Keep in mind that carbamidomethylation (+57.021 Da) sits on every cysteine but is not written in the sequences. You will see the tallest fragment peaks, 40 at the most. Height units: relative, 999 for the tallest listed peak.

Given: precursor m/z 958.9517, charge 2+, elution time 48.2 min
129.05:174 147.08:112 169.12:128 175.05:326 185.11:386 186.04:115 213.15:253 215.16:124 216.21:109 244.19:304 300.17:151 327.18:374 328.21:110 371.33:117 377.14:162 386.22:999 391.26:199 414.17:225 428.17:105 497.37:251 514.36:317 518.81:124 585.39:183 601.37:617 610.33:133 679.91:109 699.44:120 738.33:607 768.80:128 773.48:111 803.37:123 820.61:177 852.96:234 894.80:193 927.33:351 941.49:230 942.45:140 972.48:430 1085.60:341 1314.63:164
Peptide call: LVNEM[+15.9949]GGDISFHSQPNR (secure)
Monoisotopic mass: 1915.8847 Da
Error: +2.2 ppm
Share of listed intensity explained: 61%
Cleavages seen: 10 of 16
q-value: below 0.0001
Fragment ions: y1+ = 175.05 | a2+ = 185.11 | b2+ = 213.15 | b3+ = 327.18 | y3+ = 386.22 | a4+ = 428.17 | y4+ = 514.36 | b5-H2O+ = 585.39 | y5+ = 601.37 | b7-H2O+ = 699.44 | y6+ = 738.33 | y15++ = 852.96 | b9-H2O+ = 927.33 | y8+ = 972.48 | y9+ = 1085.60 | y12+ = 1314.63

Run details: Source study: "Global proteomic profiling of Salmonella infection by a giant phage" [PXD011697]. Origin (species): Salmonella phage SPN3US. Sample conditions: material: cells; medium: M9CA medium with glucose. Proteins were digested with trypsin. Acquisition instrument: Orbitrap Fusion Lumos. MS2 resolution: low (0.5 m/z tolerance).